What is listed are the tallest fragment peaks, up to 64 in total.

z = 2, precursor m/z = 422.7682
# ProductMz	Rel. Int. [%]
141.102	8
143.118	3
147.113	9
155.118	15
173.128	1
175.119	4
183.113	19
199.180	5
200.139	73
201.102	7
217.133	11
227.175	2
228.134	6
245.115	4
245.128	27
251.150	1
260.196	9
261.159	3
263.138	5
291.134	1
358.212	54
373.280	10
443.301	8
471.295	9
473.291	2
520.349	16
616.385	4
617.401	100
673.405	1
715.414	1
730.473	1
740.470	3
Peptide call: NLPFLIK
Confidence: leaning, 75%
Alternatives: NLPFLLK, doubtful, 5%; NLPFILK, doubtful, 5%; NIPFLLK, doubtful, 5%
The sequence fits with Ile and with Leu.
Observed mass: 843.522 Da
Matched peaks (first sequence): {"147.113": "y1", "199.180": "LI-28 internal", "200.139": "a2", "217.133": "PF-28 internal", "227.175": "LI internal", "228.134": "b2", "245.128": "PF internal", "260.196": "y2", "261.159": "FL internal", "358.212": "LPF internal", "373.280": "y3", "471.295": "LPFL internal", "520.349": "y4", "617.401": "y5"}

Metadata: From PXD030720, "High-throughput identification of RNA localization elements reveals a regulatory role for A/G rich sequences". Source organism: Mus musculus. Conditions of this sample: material: RNA pull-down eluate from differentiated neuronal cell lysate; extract: desthiobiotinylated RNA affinity purification. Digestion enzyme: trypsin. Instrument for these spectra: Q Exactive HF. Peaks come from MaxQuant's processed lists, in which most multiply charged fragments are given as 1+.